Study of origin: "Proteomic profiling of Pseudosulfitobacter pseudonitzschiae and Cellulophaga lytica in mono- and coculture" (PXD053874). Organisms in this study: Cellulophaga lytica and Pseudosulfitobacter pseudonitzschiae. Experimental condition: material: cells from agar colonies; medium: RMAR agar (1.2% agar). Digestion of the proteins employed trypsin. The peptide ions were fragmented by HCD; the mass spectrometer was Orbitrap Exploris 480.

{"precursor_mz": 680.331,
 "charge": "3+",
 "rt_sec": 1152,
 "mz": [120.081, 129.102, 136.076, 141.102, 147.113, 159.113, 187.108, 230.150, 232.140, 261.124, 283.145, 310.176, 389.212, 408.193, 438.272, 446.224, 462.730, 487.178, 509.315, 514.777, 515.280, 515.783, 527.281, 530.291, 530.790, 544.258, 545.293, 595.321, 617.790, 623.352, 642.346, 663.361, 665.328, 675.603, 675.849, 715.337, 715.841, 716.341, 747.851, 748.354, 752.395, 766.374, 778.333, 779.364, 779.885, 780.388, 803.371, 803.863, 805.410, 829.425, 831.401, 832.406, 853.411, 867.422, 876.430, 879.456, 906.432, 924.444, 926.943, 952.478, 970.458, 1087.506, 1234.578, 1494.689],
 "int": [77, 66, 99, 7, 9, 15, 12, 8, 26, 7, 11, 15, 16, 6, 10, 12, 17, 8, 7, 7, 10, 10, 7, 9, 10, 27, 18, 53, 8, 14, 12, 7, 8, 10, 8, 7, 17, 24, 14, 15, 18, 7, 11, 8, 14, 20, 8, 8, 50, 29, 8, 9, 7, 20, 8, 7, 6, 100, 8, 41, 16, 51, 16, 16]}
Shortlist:
* VSTKEPYFYGDENAKYK: very high
Elemental formula: C94H135N21O30
Bond coverage: 13 of 16
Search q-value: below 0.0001
Protein: Carbamoyl phosphate synthase small chain (carA, F0RF20)
Residues the ladder does not order: T3-E5, N13-A14
What each peak is:
120.081  F immonium
129.102  y1-H2O
136.076  Y immonium
147.113  y1
159.113  a2
187.108  b2
230.150  int. TK
261.124  int. PY
310.176  y2
408.193  int. PYF
438.272  y3
446.224  int. STKE
462.730  y8++
527.281  b5-H2O
544.258  y9++
545.293  b5
617.790  y10++
623.352  y5
642.346  b6
747.851  y12++
748.354  y12++ isotope
752.395  y6
803.371  y13-H2O++
803.863  y13-NH3++
805.410  b7
867.422  y7
906.432  y8-H2O
924.444  y8
926.943  y15++
952.478  b8
970.458  y16++
1087.506  y9
1234.578  y10
1494.689  y12